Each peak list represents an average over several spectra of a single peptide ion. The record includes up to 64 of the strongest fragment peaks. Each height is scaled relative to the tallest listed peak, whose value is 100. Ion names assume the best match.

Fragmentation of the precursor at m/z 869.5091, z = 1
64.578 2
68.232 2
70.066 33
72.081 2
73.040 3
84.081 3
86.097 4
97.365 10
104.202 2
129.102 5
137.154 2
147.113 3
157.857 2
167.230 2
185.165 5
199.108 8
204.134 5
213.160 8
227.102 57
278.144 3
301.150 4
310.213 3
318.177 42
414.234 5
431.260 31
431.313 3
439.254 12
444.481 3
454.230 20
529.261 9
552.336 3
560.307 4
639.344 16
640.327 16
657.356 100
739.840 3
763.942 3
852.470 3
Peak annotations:
147.113  y1+ +K
204.134  y2+ +G
318.177  y3+ +N
431.260  y4+ +L
560.307  y5+ +E
657.356  y6+ +P
213.160  b2+ +VL
310.213  b3+ +P
439.254  b4+ +E
552.336  b5+ +L
129.102  y1-H2O+
414.234  y4-NH3+
639.344  y6-H2O+
640.327  y6-NH3+
185.165  a2+
199.108  int PE-CO
227.102  int PE
454.230  int PELN
70.066  Imm-P
72.081  Imm-V
84.081  Imm-K-NH3
86.097  Imm-L/I
Putative IDs:
  VLPELNGK, probability 99%
PTMs: none
Formula: C39H68N10O12
Monoisotopic mass: 868.5018 Da
Share of listed intensity explained: 87%
Cleavages seen: 6 of 7
Protein's organism: Escherichia coli

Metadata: Species of origin: Escherichia coli. Peptides were fragmented with HCD.